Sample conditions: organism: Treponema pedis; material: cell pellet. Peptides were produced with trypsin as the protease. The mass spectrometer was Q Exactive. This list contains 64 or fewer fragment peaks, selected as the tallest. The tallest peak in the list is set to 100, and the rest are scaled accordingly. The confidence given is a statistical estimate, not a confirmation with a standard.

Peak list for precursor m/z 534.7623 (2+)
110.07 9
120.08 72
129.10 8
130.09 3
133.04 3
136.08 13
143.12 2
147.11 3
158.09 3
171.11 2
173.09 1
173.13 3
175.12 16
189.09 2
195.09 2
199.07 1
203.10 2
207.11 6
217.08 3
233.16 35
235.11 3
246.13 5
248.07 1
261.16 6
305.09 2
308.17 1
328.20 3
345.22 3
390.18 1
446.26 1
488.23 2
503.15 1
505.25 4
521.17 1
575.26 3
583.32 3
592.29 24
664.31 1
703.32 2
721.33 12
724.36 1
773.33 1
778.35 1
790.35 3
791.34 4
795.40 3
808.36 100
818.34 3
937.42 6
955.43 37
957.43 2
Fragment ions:
- y1 +R, 175.12
- y3 +GI, 345.22
- y4 +C[Carbamidomethyl], 505.25
- y5 +S, 592.29
- y6 +E, 721.33
- y7 +S, 808.36
- y8 +F, 955.43
- b2 +IF, 261.16
- y1-NH3, 158.09
- y3-NH3, 328.20
- y4-NH3, 488.23
- y5-NH3, 575.26
- y6-H2O, 703.32
- y7-H2O, 790.35
- y7-NH3, 791.34
- y8-H2O, 937.42
- a2, 233.16
- internal-GI-CO, 143.12
- internal-GI, 171.11
- internal-SE-CO, 189.09
- internal-SE-H2O, 199.07
- internal-FS-CO, 207.11
- internal-SE, 217.08
- internal-FS, 235.11
- internal-SC[Carbamidomethyl], 248.07
- internal-SC[Carbamidomethyl]G, 305.09
- imm(F), 120.08
- imm(C(cam)), 133.04
Top hit: IFSESC[Carbamidomethyl]GIR (confidence 0.99)
Mass error: +2.9 ppm
Explained intensity: 83%
Bond coverage: 7 of 8
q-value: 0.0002
From protein: Outer membrane efflux protein (TPE_0412, S5ZY33)
Position in protein: 238-246
Measured neutral mass: 1067.510 Da
Order not fixed by the main ion series: G7-I8